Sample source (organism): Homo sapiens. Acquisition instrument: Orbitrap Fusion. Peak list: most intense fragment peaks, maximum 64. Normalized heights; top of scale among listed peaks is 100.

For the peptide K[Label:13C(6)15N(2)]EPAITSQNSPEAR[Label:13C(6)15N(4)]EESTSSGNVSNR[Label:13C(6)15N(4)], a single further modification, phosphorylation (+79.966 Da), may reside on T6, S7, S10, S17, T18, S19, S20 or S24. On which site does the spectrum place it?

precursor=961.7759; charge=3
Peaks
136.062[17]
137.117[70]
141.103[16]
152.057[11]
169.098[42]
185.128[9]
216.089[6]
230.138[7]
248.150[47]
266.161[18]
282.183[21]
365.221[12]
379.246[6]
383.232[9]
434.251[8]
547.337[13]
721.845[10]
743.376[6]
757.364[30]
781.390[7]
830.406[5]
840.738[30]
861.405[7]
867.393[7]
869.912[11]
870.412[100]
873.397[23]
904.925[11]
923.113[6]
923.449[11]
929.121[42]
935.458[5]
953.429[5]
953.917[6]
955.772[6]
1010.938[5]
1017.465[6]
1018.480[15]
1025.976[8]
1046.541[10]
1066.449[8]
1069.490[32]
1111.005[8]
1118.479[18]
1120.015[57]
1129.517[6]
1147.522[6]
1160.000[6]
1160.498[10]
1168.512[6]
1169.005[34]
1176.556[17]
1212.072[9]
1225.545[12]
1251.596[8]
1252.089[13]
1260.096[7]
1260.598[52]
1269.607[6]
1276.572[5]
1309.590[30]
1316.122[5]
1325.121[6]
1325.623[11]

The modification is assigned to S10: K[Label:13C(6)15N(2)]EPAITSQNS[Phospho]PEAR[Label:13C(6)15N(4)]EESTSSGNVSNR[Label:13C(6)15N(4)]. With the modification on S10 there is a fit to y17(2+) at 953.917 and y18(2+) at 1010.938; with it on S7 there is not. Fits S10, not T6: y17(2+) at 953.917, y18(2+) at 1010.938 and y20(2+) at 1118.479. S10, not S17, is consistent with y13(2+) at 721.845, y14(2+) at 757.364 and y16(2+) at 870.412.

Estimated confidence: confident
Matched peaks: 141.103 [internal PA-28], 169.098 [internal PA], 185.128 [y1], 248.150 [b2-18], 266.161 [b2], 282.183 [internal PAI], 383.232 [internal PAIT], 434.251 [b4], 547.337 [b5], 721.845 [y13(2+)], 743.376 [y7], 757.364 [y14(2+)], 830.406 [y8], 861.405 [y16-18(2+)], 870.412 [y16(2+)], 873.397 [y24(3+)], 904.925 [y17-98(2+)], 929.121 [precursor-98(3+)], 953.917 [y17(2+)], 955.772 [precursor-18(3+)], 1010.938 [y18(2+)], 1018.480 [y10], 1025.976 [y19-98(2+)], 1046.541 [b10-98], 1066.449 [y19-17(2+)], 1069.490 [y20-98(2+)], 1118.479 [y20(2+)], 1120.015 [y21-98(2+)], 1129.517 [y11-18], 1147.522 [y11], 1160.000 [y21-18(2+)], 1160.498 [y21-17(2+)], 1169.005 [y21(2+)], 1176.556 [y22-98(2+)], 1212.072 [y23-98(2+)], 1225.545 [y22(2+)], 1260.598 [y24-98(2+)], 1276.572 [y12], 1309.590 [y24(2+)], 1325.121 [y25-98(2+)], 1325.623 [y25-98(2+)+i]